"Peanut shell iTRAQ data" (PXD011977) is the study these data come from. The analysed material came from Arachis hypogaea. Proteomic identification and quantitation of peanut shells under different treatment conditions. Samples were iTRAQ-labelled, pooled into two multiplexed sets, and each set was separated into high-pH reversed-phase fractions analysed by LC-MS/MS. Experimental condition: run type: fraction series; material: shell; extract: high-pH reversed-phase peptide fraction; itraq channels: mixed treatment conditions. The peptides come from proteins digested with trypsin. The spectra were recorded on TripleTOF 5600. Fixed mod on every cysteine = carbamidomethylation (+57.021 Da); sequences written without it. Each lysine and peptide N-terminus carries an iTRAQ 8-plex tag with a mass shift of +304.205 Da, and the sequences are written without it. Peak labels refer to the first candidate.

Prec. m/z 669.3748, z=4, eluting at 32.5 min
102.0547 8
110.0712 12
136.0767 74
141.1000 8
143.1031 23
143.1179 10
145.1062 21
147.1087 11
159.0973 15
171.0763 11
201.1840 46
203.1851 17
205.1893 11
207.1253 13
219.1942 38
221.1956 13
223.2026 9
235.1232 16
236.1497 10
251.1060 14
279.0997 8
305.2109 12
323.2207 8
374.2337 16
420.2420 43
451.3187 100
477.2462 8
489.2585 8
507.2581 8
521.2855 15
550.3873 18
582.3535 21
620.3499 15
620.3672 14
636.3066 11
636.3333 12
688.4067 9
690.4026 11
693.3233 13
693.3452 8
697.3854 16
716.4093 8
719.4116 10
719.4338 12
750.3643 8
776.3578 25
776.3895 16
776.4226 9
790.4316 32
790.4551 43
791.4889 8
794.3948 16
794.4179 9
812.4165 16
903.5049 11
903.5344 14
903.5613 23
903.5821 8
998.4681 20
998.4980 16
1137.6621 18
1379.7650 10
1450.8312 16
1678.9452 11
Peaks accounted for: 451.3187 is y1 | 550.3873 is y2 | 521.2855 is b2 | 620.3499 is b3 | 719.4338 is b4 | 790.4551 is b5 | 903.5344 is b6 | 1137.6621 is b8 | 1379.7650 is b10 | 690.4026 is b10++ | 1450.8312 is b11 | 790.4316 is b12++ | 1678.9452 is b13 | 477.2462 is int(PHLE) | 102.0547 is immonium E | 110.0712 is immonium H | 305.2109 is intact tag
Proposed peptide: SEVVALPHLEAEVEESTVK
Estimated confidence: 0.99
Modifications: only the fixed ones
Elemental formula: C104[13C]14H196N28[15N]2O39
Theoretical neutral mass: 2673.4686 Da
Matched intensity: 32%
Bond coverage: 12 of 18
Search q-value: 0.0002
Precursor neutral mass: 2673.470 Da
Residues whose order the peaks leave open: S1-E2, P7-H8, L9-E10, E14-T17